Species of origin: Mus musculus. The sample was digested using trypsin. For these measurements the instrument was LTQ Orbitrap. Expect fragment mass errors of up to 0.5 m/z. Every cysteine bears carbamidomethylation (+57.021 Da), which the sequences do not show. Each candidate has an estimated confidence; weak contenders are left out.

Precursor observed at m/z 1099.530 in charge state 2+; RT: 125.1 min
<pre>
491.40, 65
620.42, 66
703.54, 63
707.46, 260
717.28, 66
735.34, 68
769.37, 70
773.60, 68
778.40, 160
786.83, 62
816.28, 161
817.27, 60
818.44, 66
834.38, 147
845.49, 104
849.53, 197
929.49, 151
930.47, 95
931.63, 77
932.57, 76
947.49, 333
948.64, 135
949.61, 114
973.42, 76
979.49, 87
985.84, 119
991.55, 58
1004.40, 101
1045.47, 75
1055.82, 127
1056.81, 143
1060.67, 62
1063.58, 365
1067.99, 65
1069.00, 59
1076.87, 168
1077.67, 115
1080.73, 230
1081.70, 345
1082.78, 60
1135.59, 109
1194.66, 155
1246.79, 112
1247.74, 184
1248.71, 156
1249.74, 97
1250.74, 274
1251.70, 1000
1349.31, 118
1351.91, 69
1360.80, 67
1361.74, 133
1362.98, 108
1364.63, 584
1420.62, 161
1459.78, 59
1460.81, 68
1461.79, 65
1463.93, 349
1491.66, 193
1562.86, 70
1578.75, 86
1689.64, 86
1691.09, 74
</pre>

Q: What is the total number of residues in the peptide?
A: Residue count: 20.

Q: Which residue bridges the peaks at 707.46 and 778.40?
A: Measured gap 70.94 versus residue mass 71.04: a match to alanine (A).

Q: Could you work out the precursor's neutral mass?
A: Subtract 1.00728 from the m/z and multiply the result by 2: 2197.045 Da.

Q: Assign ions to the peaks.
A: y3 = 491.40, y4 = 620.42, y5 = 707.46, b7-H2O = 717.28, b7 = 735.34, y6 = 778.40, b8-H2O = 816.28, b8-H2O iso1 = 817.27, b8 = 834.38, y7 = 849.53, b9-H2O = 929.49, b9 = 947.49, b10 = 1004.40, y9-H2O = 1045.47, y9 = 1063.58, b11 = 1135.59, y10 = 1194.66, b12 = 1250.74, y11 = 1251.70, y12 = 1364.63, b14 = 1420.62, y13 = 1463.93, b15 = 1491.66, y14 = 1562.86, b16 = 1578.75

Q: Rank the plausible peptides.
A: AGYTDQVVIGMDVAASEFYR(+6)
ID confidence: 99%
Competing matches: none found

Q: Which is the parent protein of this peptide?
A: Alpha-enolase (Eno1, P17182), residues 234 to 253.

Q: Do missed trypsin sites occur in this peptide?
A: The peptide contains none.